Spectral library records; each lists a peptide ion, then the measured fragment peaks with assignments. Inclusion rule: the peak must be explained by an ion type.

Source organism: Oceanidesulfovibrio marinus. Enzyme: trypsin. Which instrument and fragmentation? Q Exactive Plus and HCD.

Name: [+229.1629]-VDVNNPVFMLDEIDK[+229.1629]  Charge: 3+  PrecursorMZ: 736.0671
104.053 82 M immonium
120.081 368 F immonium
169.133 260 internal-PV-CO
197.128 108 internal-PV
229.118 66 internal-LD
230.170 251 cleaved tag
245.077 73 internal-DE
251.121 107 internal-FM-CO
279.116 118 internal-FM
344.196 67 internal-PVF
358.160 68 internal-LDE
360.158 64 internal-MLD
376.275 767 y1
444.265 93 b2
491.302 728 y2
507.228 43 internal-FMLD
543.334 80 b3
604.386 356 y3
657.376 162 b4
715.418 51 y4-H2O
733.430 230 y4
743.424 42 a5
771.419 999 b5
848.456 416 y5
868.471 54 b6
939.540 71 a7
961.539 147 y6
967.541 275 b7
1092.579 106 y7
1114.608 132 b8
1239.649 147 y8
1245.651 49 b9
Confidence in the match: confident, 99%

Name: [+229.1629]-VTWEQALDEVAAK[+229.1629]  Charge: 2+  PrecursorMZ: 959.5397
230.170 999 cleaved tag
301.243 400 a1
329.237 943 b1
376.275 761 y1
430.285 512 b2
447.311 550 y2
518.349 765 y3
588.368 84 a3
598.354 65 b3-H2O
616.364 267 b3
617.418 333 y4
728.451 64 y5-H2O
745.405 464 b4
746.465 571 y5
861.487 343 y6
873.465 374 b5
944.503 340 b6
950.532 338 prec-H2O++
974.569 290 y7
1045.607 275 y8
1057.589 166 b7
1156.638 93 y9-NH3
1172.613 431 b8
1301.656 215 b9
1302.706 251 y10
1400.726 228 b10
1471.765 149 b11
1488.787 188 y11
1542.801 132 b12
1589.834 364 y12
Confidence in the match: confident, 99%